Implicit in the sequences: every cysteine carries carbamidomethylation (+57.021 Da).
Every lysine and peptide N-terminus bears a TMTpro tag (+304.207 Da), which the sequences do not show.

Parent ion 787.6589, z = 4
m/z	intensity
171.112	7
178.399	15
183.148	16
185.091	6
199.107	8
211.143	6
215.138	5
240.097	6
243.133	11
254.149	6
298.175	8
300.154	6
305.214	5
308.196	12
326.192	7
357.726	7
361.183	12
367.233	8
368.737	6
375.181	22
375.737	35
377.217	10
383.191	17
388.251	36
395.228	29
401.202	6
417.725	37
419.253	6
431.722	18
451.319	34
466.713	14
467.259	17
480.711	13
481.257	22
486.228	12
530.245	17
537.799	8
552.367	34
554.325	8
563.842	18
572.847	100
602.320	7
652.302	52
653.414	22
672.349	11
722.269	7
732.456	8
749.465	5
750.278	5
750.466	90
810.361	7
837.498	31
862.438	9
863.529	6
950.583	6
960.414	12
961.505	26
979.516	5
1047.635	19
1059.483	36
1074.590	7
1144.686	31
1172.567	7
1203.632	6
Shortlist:
  T[Phospho]PS[Phospho]PLVLEGTIEQSSPPLSPTTK, very high, 99%
Modified residues: phosphorylation on T1 and phosphorylation on S3 | Molecular formula: C121[13C]14H227N27[15N]4O49P2 | Calculated mass: 3146.6050 Da | Mass error: +0.5 ppm | Cleavages seen: 13 of 22 | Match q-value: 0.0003 | Species: Homo sapiens | Precursor neutral mass: 3146.606 Da | Order taken from the database: P2-S3, P4-L5, E8-S15
Marked peaks: y(8)²⁺ at 572.847; y(4) at 750.466; b(3)-H3PO4 at 652.302; b(6) at 1059.483; y(4)²⁺ at 375.737; y(2) at 552.367; y(1) at 451.319; y(8) at 1144.686; y(5) at 837.498; int SPPL at 395.228; b(6)-H3PO4 at 961.505; y(3) at 653.414; y(7) at 1047.635; y(8)-H2O²⁺ at 563.842; int PL-CO at 183.148; b(5) at 960.414; b(1) at 486.228; int PPL at 308.196; int LE at 243.133; b(5)-H3PO4 at 862.438; y(4)-H2O at 732.456; int PT at 199.107; int PLS at 298.175; b(7)-H3PO4 at 1074.590; b(7) at 1172.567; int PT-CO at 171.112; int LEG at 300.154; b(8)-H3PO4 at 1203.632; int LEGT at 401.202; y(5)²⁺ at 419.253; int SP at 185.091; y(6) at 950.583; int PL at 211.143; b(3) at 750.278; int TI at 215.138; y(16)-H2O²⁺ at 979.516; tag ion at 305.214

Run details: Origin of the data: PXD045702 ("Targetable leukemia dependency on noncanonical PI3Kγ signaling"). Source organism: Homo sapiens. Conditions of this sample: extract: phosphopeptide enrichment (Fe-NTA). Proteolysis was carried out with trypsin. The fragmentation method was HCD, and the measurements were made on Orbitrap Fusion Lumos.